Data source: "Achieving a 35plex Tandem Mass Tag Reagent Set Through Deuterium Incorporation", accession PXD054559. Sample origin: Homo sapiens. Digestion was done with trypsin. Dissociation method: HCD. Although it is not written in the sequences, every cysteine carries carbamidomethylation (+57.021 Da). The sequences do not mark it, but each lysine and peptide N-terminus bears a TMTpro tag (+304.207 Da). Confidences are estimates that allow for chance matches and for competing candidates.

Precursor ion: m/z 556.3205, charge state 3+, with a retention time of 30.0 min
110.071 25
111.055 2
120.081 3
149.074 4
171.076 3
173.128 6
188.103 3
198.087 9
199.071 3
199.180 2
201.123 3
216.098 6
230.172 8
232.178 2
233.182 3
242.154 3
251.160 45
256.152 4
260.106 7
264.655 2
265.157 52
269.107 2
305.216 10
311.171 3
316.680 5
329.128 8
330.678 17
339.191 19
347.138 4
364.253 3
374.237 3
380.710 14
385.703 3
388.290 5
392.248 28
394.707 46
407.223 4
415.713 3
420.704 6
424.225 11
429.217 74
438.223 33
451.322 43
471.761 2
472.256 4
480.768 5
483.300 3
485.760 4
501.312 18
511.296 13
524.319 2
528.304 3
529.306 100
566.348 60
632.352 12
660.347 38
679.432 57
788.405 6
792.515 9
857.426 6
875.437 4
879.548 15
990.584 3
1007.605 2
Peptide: SHMQSIIDK, probability 99%
Mods: only the fixed ones
Elemental formula: C60[13C]14H125N15[15N]4O21S
Calculated monoisotopic mass: 1665.9369 Da
Explained intensity: 81%
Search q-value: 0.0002
Observed mass: 1665.940 Da
Assignments:
110.071 25 H immonium
111.055 2 none
120.081 3 none
149.074 4 none
171.076 3 none
173.128 6 internal-SI-CO
188.103 3 internal-QS-CO
198.087 9 internal-QS-H2O
199.071 3 none
199.180 2 none
201.123 3 internal-SI
216.098 6 internal-QS
230.172 8 none
232.178 2 none
233.182 3 none
242.154 3 none
251.160 45 none
256.152 4 b2-H2O++
260.106 7 internal-MQ
264.655 2 none
265.157 52 b2++
269.107 2 internal-HM
305.216 10 intact tag
311.171 3 none
316.680 5 none
329.128 8 internal-MQS-H2O
330.678 17 b3++
339.191 19 none
347.138 4 internal-MQS
364.253 3 a1
374.237 3 none
380.710 14 none
385.703 3 b4-H2O++
388.290 5 none
392.248 28 b1
394.707 46 b4++
407.223 4 none
415.713 3 none
420.704 6 none
424.225 11 none
429.217 74 b5-H2O++
438.223 33 b5++
451.322 43 y1
471.761 2 none
472.256 4 none
480.768 5 none
483.300 3 none
485.760 4 b6-H2O++
501.312 18 a2
511.296 13 b2-H2O
524.319 2 none
528.304 3 none
529.306 100 b2
566.348 60 y2
632.352 12 a3
660.347 38 b3
679.432 57 y3
788.405 6 b4
792.515 9 y4
857.426 6 b5-H2O
875.437 4 b5
879.548 15 y5
990.584 3 y6-NH3
1007.605 2 y6